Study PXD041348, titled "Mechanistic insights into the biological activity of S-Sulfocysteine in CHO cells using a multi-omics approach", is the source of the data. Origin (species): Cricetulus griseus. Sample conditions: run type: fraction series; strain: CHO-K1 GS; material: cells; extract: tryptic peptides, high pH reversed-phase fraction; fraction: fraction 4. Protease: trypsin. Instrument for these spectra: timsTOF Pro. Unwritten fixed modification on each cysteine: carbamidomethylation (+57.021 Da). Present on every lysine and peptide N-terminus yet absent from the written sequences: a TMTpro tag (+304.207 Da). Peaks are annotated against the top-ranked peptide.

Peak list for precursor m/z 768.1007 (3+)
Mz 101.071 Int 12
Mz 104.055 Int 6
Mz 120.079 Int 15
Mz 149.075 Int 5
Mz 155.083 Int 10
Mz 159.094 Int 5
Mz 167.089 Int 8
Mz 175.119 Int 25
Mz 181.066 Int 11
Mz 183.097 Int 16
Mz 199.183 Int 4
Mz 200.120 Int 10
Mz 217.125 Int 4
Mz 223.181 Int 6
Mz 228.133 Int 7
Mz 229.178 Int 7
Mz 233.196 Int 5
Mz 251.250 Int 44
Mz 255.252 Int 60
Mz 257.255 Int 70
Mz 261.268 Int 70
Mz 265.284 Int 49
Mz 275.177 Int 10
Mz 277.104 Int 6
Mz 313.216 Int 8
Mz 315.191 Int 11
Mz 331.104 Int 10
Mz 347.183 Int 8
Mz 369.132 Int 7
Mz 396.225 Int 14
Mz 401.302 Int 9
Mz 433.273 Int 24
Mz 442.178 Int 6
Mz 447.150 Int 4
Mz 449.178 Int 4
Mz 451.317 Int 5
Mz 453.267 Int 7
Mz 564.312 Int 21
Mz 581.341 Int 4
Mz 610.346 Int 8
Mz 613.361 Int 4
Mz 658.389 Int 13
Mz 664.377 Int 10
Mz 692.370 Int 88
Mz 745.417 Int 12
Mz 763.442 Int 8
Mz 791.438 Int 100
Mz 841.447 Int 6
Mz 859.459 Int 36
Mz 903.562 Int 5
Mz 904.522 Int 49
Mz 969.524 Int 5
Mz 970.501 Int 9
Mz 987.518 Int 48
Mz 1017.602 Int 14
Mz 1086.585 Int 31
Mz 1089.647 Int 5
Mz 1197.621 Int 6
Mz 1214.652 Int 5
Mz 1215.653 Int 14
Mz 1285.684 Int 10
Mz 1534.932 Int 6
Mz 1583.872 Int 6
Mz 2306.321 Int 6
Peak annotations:
175.119  y1 +R
658.389  y5
745.417  y6 +S
859.459  y7 +N
987.518  y8 +Q
1086.585  y9 +V
1214.652  y10 +Q
1285.684  y11 +A
433.273  b1 +Q
564.312  b2 +M
692.370  b3 +Q
791.438  b4 +V
904.522  b5 +L
1017.602  b6 +L
841.447  y7-H2O
970.501  y8-NH3
1197.621  y10-NH3
664.377  a3
763.442  a4
228.133  int(QV)
101.071  immonium Q
104.055  immonium M
Possible sequences: {"QMQVLLAQVQNSEQLLR": "firm, 99%"}
Elemental formula: C93[13C]7H173N27[15N]2O30S | Share of listed intensity explained: 49% | Bond coverage: 13 of 16 | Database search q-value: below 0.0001 | Measured neutral mass: 2301.280 Da | Order not fixed by the main ion series: E13-L16